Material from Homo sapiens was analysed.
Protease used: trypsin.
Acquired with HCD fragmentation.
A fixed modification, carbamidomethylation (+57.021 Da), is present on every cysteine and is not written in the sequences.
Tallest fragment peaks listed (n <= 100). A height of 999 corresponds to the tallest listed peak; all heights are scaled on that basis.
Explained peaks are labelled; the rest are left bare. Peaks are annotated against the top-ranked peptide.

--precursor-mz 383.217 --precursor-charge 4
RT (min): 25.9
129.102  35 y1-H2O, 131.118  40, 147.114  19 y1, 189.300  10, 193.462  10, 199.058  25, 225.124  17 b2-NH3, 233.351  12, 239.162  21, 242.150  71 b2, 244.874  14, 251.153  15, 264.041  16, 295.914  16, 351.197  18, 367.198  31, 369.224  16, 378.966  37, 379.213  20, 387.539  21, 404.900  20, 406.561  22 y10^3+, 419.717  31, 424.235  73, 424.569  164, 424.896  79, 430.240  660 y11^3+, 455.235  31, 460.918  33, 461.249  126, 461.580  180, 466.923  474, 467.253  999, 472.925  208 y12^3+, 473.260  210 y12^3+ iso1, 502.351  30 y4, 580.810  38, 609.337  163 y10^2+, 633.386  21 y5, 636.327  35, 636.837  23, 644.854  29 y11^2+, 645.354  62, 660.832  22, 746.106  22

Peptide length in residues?
It contains 13 residues.

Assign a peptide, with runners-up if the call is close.
IQASFRGHMARKK
Confidence in the match: secure
Close rivals: n/a

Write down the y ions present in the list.
y1, y4, y5, y10, y11 and y12.